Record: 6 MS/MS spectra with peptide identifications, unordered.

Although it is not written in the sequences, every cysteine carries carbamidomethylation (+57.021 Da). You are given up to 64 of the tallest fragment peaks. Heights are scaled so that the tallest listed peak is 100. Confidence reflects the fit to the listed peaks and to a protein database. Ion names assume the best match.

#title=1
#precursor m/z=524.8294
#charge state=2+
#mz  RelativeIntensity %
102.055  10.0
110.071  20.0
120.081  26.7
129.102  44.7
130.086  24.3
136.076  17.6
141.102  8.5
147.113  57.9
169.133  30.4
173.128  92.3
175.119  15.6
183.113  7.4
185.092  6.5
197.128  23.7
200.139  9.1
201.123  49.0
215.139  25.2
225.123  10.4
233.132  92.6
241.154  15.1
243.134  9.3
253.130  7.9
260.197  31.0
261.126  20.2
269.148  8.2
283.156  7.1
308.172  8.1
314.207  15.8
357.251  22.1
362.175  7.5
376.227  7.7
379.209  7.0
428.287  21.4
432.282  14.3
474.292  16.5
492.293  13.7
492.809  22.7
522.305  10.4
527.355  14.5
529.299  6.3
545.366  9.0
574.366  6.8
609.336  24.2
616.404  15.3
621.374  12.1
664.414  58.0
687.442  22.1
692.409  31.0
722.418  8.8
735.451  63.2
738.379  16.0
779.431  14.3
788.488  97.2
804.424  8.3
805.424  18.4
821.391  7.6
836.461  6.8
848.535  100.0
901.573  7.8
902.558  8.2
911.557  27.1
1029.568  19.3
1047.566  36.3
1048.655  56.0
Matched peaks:
147.113 y1
260.197 y2
357.251 y3
428.287 y4
527.355 y5
664.414 y6
735.451 y7
848.535 y8
201.123 b2
314.207 b3
522.305 b5
621.374 b6
692.409 b7
129.102 y1-H2O
130.086 y1-NH3
183.113 b2-H2O
173.128 a2
1048.655 precursor
308.172 int. AHV
379.209 int. AHVA
110.071 imm H
Shortlist: {"SILAHVAPLK": 0.99}
Calculated mass: 1047.6441 Da
Mass error: +0.2 ppm
Precursor neutral mass: 1047.644 Da
Order not shown by the fragments: S1-I2

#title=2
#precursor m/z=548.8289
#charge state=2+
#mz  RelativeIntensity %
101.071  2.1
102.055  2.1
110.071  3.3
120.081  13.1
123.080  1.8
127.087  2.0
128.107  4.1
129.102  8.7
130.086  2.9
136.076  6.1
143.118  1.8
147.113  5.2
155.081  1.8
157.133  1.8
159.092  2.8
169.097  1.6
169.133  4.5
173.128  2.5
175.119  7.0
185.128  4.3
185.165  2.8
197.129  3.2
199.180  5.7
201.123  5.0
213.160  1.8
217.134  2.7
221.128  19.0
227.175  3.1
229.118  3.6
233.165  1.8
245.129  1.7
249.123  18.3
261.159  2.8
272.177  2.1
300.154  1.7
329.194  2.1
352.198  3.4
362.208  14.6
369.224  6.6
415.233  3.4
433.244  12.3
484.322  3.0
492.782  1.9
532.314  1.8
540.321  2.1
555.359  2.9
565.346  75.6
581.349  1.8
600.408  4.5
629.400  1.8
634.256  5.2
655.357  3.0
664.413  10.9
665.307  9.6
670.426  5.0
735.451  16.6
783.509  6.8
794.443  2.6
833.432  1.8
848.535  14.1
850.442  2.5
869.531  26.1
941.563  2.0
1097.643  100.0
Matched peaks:
175.119 y1
369.224 y3
565.346 y5
664.413 y6
735.451 y7
848.535 y8
249.123 b2
362.208 b3
433.244 b4
532.314 b5
352.198 y3-NH3
415.233 b4-H2O
221.128 a2
540.321 precursor-NH3++
157.133 int. LA-CO
169.133 int. VP-CO
185.128 int. LA
197.129 int. VP
233.165 int. FL-CO
261.159 int. FL
120.081 imm F
Shortlist: {"TFLAVPVPPR": 0.99}
Calculated mass: 1095.6441 Da
Mass error: -0.7 ppm
Protein match: Small ribosomal subunit protein uS17c (LOC107815349, A0A1S4C661)
Protein positions: 125-134
Precursor neutral mass: 1095.643 Da
Order not shown by the fragments: T1-F2, P6-V7

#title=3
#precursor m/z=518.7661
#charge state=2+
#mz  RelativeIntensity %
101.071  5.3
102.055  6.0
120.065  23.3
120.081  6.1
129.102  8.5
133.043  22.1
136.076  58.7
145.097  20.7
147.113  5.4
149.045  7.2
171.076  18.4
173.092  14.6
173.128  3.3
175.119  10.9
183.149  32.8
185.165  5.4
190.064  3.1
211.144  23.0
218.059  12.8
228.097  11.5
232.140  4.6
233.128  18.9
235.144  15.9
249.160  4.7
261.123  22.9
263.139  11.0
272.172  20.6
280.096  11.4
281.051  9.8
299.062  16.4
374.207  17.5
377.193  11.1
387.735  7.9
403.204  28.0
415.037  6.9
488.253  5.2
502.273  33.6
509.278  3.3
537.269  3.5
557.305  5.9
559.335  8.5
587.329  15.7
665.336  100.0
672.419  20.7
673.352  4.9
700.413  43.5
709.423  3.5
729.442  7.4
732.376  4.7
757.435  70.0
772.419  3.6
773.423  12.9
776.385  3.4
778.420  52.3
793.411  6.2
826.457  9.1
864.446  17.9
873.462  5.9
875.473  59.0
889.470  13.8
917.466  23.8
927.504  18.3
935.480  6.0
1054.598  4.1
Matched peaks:
147.113 y1
793.411 y6
864.446 y7
935.480 y8
173.092 b2
129.102 y1-H2O
776.385 y6-NH3
917.466 y8-H2O
145.097 a2
101.071 imm Q
102.055 imm E
120.081 imm F
Shortlist: {"TAAQEFLEK": 0.90}
Calculated mass: 1035.5237 Da
Mass error: -5.8 ppm
Precursor neutral mass: 1035.518 Da
Order not shown by the fragments: Q4-E8

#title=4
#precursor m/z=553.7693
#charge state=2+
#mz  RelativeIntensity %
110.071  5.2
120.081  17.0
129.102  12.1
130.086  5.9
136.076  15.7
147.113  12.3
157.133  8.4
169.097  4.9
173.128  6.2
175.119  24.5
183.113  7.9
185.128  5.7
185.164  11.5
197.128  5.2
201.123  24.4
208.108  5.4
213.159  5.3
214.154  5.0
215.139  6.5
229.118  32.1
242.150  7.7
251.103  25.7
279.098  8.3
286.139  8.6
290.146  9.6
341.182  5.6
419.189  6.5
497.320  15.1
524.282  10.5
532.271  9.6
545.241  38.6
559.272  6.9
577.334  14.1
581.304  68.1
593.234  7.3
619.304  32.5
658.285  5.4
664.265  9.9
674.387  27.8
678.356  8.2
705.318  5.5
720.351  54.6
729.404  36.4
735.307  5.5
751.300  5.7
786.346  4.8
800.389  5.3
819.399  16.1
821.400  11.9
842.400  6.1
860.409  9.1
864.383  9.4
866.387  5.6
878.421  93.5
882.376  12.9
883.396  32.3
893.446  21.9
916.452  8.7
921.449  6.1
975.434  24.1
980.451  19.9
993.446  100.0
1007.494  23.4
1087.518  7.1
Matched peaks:
175.119 y1
290.146 y2
419.189 y3
532.271 y4
619.304 y5
720.351 y6
821.400 y7
878.421 y8
993.446 y9
229.118 b2
286.139 b3
860.409 y8-H2O
975.434 y9-H2O
201.123 a2
Shortlist: {"IDGTTSLEDR": 0.99}
Calculated mass: 1105.5251 Da
Mass error: -1.0 ppm
Precursor neutral mass: 1105.524 Da
Order not shown by the fragments: none

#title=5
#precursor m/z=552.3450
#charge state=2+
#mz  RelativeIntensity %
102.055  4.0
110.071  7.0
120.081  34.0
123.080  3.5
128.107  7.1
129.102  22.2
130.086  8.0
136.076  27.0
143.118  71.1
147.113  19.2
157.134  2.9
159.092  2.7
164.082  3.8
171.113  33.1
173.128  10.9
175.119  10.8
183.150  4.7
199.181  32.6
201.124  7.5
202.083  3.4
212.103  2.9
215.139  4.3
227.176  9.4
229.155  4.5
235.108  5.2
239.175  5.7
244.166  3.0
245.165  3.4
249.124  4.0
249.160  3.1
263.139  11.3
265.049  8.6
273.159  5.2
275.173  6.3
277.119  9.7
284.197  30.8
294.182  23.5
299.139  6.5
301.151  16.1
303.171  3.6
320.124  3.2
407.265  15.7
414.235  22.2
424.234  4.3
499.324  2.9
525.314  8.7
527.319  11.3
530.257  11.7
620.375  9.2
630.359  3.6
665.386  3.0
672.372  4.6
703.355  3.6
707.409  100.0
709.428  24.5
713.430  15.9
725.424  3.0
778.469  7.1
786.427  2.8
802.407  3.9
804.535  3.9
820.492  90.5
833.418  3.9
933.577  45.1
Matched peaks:
147.113 y1
294.182 y2
407.265 y3
620.375 y5
707.409 y6
820.492 y7
933.577 y8
171.113 b2
284.197 b3
129.102 y1-H2O
130.086 y1-NH3
143.118 a2
173.128 int. IS-CO
199.181 int. II-CO
201.124 int. IS
202.083 int. SN
227.176 int. II
301.151 int. SNV
414.235 int. ISNV
120.081 imm F
Shortlist: {"GIIISNVIFK": 0.99}
Calculated mass: 1102.6750 Da
Mass error: +0.4 ppm
Precursor neutral mass: 1102.675 Da
Order not shown by the fragments: G1-I2, N6-V7

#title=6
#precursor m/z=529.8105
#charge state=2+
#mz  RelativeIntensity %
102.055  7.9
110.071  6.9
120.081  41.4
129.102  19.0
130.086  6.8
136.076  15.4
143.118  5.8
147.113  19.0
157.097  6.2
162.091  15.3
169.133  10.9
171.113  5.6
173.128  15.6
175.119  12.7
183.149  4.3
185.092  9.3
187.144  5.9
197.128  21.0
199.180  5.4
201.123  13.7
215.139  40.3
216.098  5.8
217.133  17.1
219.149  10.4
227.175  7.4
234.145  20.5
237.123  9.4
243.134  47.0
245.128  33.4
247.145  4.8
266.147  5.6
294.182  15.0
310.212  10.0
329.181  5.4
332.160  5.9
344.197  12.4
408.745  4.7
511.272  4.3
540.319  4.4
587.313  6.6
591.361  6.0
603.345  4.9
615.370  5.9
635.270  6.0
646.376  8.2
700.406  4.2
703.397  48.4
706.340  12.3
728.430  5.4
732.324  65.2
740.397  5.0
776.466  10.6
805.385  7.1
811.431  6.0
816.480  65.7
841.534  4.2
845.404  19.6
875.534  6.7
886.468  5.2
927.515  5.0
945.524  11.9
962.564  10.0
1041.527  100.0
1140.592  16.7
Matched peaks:
147.113 y1
646.376 y6
703.397 y7
816.480 y8
408.745 y8++
945.524 y9
243.134 b2
129.102 y1-H2O
130.086 y1-NH3
927.515 y9-H2O
215.139 a2
102.055 imm E
Shortlist: {"LEIGGLDLTK": 0.98}
Calculated mass: 1057.6019 Da
Mass error: +4.3 ppm
Precursor neutral mass: 1057.606 Da
Order not shown by the fragments: G5-T9

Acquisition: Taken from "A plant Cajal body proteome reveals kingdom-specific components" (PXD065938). The sample was sourced from Nicotiana benthamiana. Cleaved with trypsin. The software merged each recognised isotope cluster into one peak at charge 1.